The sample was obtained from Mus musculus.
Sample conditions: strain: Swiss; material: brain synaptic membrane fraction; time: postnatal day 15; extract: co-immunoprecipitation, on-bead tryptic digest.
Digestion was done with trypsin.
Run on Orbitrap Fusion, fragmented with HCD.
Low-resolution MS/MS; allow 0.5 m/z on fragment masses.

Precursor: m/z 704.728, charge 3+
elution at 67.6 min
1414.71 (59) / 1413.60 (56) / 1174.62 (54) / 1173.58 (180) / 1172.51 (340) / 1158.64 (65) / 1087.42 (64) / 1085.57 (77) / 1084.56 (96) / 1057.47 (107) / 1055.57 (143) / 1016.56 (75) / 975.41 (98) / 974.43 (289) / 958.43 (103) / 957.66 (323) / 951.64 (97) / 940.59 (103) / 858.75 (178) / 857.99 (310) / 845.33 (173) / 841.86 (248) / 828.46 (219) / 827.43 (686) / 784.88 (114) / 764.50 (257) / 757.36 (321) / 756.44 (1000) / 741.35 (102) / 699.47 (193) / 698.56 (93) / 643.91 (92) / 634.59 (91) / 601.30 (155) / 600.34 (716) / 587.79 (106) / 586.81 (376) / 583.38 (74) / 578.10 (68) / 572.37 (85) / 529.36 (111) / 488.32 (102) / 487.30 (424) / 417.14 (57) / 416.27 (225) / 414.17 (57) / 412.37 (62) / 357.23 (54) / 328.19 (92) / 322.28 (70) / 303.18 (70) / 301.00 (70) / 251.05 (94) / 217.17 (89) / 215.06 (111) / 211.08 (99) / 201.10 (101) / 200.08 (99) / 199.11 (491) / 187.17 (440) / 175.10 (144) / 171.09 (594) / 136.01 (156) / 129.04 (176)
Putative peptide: VVESTKDLGQDLAGVIAIQR
Probability: 0.99
PTMs: none
Share of listed intensity explained: 63%
Bond coverage: 12 of 19
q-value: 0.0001
Order taken from the database: S4-Q10
Annotation: 175.10 -> y(1) | 303.18 -> y(2) | 416.27 -> y(3) | 487.30 -> y(4) | 600.34 -> y(5) | 301.00 -> y(5)^2 | 699.47 -> y(6) | 756.44 -> y(7) | 827.43 -> y(8) | 414.17 -> y(8)^2 | 940.59 -> y(9) | 1055.57 -> y(10) | 957.66 -> y(18)^2 | 199.11 -> b(2) | 328.19 -> b(3) | 1057.47 -> b(10) | 529.36 -> b(10)^2 | 1172.51 -> b(11) | 586.81 -> b(11)^2 | 1413.60 -> b(14) | 741.35 -> b(7)-18 | 171.09 -> a(2) | 417.14 -> y(3) iso1 | 488.32 -> y(4) iso1 | 601.30 -> y(5) iso1 | 757.36 -> y(7) iso1 | 828.46 -> y(8) iso1 | 1173.58 -> b(11) iso1 | 1414.71 -> b(14) iso1